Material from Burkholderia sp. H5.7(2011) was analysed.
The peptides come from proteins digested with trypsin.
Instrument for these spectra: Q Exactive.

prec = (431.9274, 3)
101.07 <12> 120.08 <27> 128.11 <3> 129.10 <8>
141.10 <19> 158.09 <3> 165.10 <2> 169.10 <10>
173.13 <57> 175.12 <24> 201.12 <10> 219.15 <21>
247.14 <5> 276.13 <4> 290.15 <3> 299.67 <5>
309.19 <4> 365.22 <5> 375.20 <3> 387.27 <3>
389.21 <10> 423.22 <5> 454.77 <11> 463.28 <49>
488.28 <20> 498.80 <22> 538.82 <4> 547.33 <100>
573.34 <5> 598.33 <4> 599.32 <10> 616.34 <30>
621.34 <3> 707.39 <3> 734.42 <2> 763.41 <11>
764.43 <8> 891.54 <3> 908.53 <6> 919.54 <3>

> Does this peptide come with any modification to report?
Nope.

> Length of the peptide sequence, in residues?
Number of residues: 12.

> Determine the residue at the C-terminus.
The residue is arginine (R).

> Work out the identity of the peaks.
141.10 [int. PA-CO]; 158.09 [y_1-NH3]; 169.10 [int. PA]; 173.13 [a_2]; 175.12 [y_1]; 201.12 [b_2]; 365.22 [y_6 2+]; 387.27 [y_3]; 454.77 [y_8-NH3 2+]; 463.28 [y_8 2+]; 498.80 [y_9 2+]; 538.82 [y_10-NH3 2+]; 547.33 [y_10 2+]; 573.34 [y_5]; 908.53 [y_8-NH3]

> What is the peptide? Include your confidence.
TVPAPVRGELVR
Chance of being right: 99%

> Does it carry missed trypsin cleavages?
Yes; the enzyme missed 1, after R7.